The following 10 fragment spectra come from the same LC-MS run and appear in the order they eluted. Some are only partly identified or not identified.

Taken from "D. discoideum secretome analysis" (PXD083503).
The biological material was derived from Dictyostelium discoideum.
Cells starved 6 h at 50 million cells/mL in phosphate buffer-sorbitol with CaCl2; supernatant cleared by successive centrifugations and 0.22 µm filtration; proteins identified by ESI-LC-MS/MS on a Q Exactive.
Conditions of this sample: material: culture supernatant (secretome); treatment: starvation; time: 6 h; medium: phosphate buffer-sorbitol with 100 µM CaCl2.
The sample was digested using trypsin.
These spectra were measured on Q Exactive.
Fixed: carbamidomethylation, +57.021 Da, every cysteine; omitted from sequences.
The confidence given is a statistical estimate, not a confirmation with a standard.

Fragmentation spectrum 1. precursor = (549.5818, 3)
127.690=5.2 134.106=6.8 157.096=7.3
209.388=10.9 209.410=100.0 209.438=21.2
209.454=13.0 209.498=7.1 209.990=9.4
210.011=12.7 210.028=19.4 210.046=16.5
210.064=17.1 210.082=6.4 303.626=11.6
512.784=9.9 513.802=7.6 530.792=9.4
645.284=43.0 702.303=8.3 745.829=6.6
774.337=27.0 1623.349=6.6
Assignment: VGSNPNCGRPLCCR - 0.90
Explained intensity: 24% | Cleavages seen: 4 of 13 | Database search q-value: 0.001 | Source protein: Sphingomyelin phosphodiesterase A (sgmA, Q55C09) | Species: Dictyostelium discoideum | Residues the ladder does not order: P5-R14
Fragment ions: b2 at 157.096 | y10^2 at 645.284 | y11^2 at 702.303 | y12^2 at 745.829 | y13^2 at 774.337

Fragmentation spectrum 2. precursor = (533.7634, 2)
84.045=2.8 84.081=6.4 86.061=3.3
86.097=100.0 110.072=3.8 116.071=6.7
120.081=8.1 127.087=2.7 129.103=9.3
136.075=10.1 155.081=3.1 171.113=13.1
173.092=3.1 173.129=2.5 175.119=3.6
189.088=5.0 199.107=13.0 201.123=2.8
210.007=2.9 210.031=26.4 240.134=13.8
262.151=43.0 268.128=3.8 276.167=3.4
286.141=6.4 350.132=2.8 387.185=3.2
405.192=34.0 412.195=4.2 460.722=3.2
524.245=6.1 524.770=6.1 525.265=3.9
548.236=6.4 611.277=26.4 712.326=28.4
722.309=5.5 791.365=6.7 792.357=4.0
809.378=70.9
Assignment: GSIPTSFDSR - 0.99
Explained intensity: 79% | Cleavages seen: 6 of 9 | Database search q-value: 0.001 | Source protein: Peptidase C1A papain C-terminal domain-containing protein (DDB_G0288563, Q54IS1) | Species: Dictyostelium discoideum | Residues the ladder does not order: G1-I3, F7-D8
Fragment ions: imm(L/I) at 86.097 | imm(F) at 120.081 | internal PT-CO at 171.113 | internal SI-CO at 173.129 | y1 at 175.119 | internal TS at 189.088 | internal PT at 199.107 | internal SI at 201.123 | b3-H2O at 240.134 | y2 at 262.151 | internal PTS-H2O at 268.128 | internal PTS at 286.141 | internal SFD at 350.132 | y7^2 at 405.192 | y4 at 524.245 | b6-H2O at 525.265 | internal PTSFD at 548.236 | y5 at 611.277 | y6 at 712.326 | y7-H2O at 791.365 | y7-NH3 at 792.357 | y7 at 809.378

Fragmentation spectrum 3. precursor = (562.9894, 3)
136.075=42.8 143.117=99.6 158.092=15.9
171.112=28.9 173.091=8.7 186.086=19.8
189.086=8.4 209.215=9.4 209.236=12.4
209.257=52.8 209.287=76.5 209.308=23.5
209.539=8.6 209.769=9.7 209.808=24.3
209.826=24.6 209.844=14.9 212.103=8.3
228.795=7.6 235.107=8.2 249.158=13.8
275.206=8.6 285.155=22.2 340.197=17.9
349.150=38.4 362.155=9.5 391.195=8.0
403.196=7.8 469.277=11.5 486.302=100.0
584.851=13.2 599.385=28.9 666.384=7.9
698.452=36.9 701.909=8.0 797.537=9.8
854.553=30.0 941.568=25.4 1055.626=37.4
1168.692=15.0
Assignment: AVNAYLNSGVVLPNKK - 0.99
Explained intensity: 67% | Cleavages seen: 12 of 15 | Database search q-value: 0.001 | Source protein: Peptidase S53 domain-containing protein (DDB_G0290333, Q54G77) | Species: Dictyostelium discoideum | Residues the ladder does not order: A1-V2, P13-N14
Fragment ions: imm(Y) at 136.075 | a2 at 143.117 | internal NA-CO at 158.092 | b2 at 171.112 | internal NA at 186.086 | internal PN at 212.103 | internal AY at 235.107 | y2 at 275.206 | b3 at 285.155 | internal PNK at 340.197 | internal NAY at 349.150 | internal YLN at 391.195 | y4-NH3 at 469.277 | y4 at 486.302 | y11^2 at 584.851 | y5 at 599.385 | y12^2 at 666.384 | y6 at 698.452 | y13^2 at 701.909 | y7 at 797.537 | y8 at 854.553 | y9 at 941.568 | y10 at 1055.626 | y11 at 1168.692

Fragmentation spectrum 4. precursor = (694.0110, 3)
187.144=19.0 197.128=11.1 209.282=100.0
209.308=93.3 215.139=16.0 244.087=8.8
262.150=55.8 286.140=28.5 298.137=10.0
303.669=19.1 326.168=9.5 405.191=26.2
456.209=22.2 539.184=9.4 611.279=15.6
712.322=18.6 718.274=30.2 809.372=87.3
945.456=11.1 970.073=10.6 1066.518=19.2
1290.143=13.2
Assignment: LTENGEELKGSIPTSFDSR - 0.90
Explained intensity: 48% | Cleavages seen: 6 of 18 | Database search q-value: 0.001 | Source protein: Peptidase C1A papain C-terminal domain-containing protein (DDB_G0288563, Q54IS1) | Species: Dictyostelium discoideum | Residues the ladder does not order: L1-T2, E3-K9, G10-I12, S15-D17, S18-R19
Fragment ions: a2 at 187.144 | b2-H2O at 197.128 | b2 at 215.139 | y2 at 262.150 | internal PTS at 286.140 | b3-H2O at 326.168 | y7^2 at 405.191 | y5 at 611.279 | y6 at 712.322 | y7 at 809.372 | y10 at 1066.518

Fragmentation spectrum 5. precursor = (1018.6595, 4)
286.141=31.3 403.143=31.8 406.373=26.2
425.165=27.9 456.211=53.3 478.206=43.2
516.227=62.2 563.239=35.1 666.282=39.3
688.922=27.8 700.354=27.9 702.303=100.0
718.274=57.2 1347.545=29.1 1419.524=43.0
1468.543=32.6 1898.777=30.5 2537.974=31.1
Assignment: ITDADIAPYCSHTDVSCPDPDLCNNNNCDASTGNCK - 0.60; or something unlisted - 0.40
Fragment ions: internal TDAD at 403.143 | internal PDPD at 425.165 | y4 at 478.206 | b5 at 516.227 | y6 at 666.282 | y13 at 1468.543

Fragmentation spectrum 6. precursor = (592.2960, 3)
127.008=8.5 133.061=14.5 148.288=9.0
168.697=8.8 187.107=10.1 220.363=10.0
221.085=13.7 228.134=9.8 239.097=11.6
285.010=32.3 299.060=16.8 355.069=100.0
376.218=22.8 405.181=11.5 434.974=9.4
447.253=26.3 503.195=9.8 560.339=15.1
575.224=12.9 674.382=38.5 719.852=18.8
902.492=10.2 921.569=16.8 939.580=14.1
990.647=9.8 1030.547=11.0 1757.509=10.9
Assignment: SNGNLCVENINIATQK - 0.90
Explained intensity: 24% | Cleavages seen: 5 of 15 | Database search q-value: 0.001 | Source protein: Serine protease K12H4.7 (DDB_G0293014, Q54CF7) | Species: Dictyostelium discoideum | Residues the ladder does not order: S1-V7, E8-I10, T14-K16
Fragment ions: y3 at 376.218 | y4 at 447.253 | y5 at 560.339 | y6 at 674.382 | y9 at 1030.547

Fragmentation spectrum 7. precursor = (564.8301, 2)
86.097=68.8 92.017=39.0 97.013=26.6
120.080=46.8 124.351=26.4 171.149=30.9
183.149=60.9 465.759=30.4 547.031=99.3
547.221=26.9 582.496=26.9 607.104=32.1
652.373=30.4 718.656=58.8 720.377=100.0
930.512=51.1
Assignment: VVPIGINGFGR - 0.60; or something unlisted - 0.40
Fragment ions: imm(L/I) at 86.097 | imm(F) at 120.080 | a2 at 171.149 | y9^2 at 465.759 | y7 at 720.377 | y9 at 930.512

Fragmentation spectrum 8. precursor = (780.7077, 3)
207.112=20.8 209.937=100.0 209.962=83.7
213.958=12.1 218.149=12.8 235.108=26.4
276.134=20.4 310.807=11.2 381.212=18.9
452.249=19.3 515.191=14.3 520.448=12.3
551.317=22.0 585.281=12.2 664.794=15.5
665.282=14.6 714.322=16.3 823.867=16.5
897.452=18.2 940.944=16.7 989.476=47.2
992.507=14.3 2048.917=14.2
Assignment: GAFSPSATFSHDDIQEVVAYAK - 0.90
Explained intensity: 28% | Cleavages seen: 7 of 21 | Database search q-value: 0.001 | Source protein: Beta-hexosaminidase subunit A1 (hexa1, P13723) | Species: Dictyostelium discoideum | Residues the ladder does not order: G1-F3, S6-V17, A21-K22
Fragment ions: y2 at 218.149 | b3 at 276.134 | y3 at 381.212 | y4 at 452.249 | y5 at 551.317 | y17^2 at 940.944 | y18^2 at 989.476

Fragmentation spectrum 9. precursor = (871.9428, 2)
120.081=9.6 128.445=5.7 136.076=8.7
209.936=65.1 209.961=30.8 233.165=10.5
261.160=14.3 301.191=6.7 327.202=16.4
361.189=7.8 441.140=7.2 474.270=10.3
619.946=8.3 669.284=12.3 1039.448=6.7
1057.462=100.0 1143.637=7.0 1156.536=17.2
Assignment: LFVNLVPYQTSSCSK - 0.90
Explained intensity: 62% | Cleavages seen: 5 of 14 | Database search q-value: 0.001 | Source protein: Uncharacterized protein (DDB_G0279955, Q54W28) | Species: Dictyostelium discoideum | Residues the ladder does not order: L1-F2, V3-N4, P7-Q9, T10-K15
Fragment ions: imm(F) at 120.081 | imm(Y) at 136.076 | a2 at 233.165 | b2 at 261.160 | internal VNL at 327.202 | internal FVN at 361.189 | b4 at 474.270 | y6 at 669.284 | y9-H2O at 1039.448 | y9 at 1057.462 | y10 at 1156.536

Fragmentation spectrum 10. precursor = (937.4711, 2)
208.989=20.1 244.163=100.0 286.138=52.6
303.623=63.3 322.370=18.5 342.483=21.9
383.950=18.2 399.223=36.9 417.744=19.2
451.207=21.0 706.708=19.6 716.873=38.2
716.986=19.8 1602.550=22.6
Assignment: GIDLLSIESACDWAVPK - 0.60; or something unlisted - 0.40
Fragment ions: y2 at 244.163 | b3 at 286.138 | b4 at 399.223